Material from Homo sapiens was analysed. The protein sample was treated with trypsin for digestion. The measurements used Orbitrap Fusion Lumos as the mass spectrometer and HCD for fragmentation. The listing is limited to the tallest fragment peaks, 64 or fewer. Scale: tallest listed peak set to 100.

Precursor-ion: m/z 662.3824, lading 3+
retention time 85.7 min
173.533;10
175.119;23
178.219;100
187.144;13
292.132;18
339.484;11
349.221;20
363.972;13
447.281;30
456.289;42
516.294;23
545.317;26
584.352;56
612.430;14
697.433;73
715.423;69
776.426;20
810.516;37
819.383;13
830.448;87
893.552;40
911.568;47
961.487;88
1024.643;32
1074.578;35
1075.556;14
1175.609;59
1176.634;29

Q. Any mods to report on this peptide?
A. The answer is yes: a diglycine remnant of ubiquitin on K14.

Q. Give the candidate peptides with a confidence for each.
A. RIVSQLLTLMDGLK(+114.04)QR - near certain, 99%

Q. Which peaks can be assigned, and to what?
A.
| m/z | ion |
|---|---|
| 175.119 | y1 |
| 545.317 | y3 |
| 715.423 | y5 |
| 830.448 | y6 |
| 961.487 | y7 |
| 1074.578 | y8 |
| 1175.609 | y9 |
| 456.289 | b4 |
| 584.352 | b5 |
| 697.433 | b6 |
| 349.221 | b6^2+ |
| 810.516 | b7 |
| 911.568 | b8 |
| 1024.643 | b9 |
| 893.552 | b8-18 |
| 447.281 | b8-18^2+ |

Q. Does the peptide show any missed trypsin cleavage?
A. 1, located after R1.

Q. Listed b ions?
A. b4, b5, b6, b7, b8 and b9.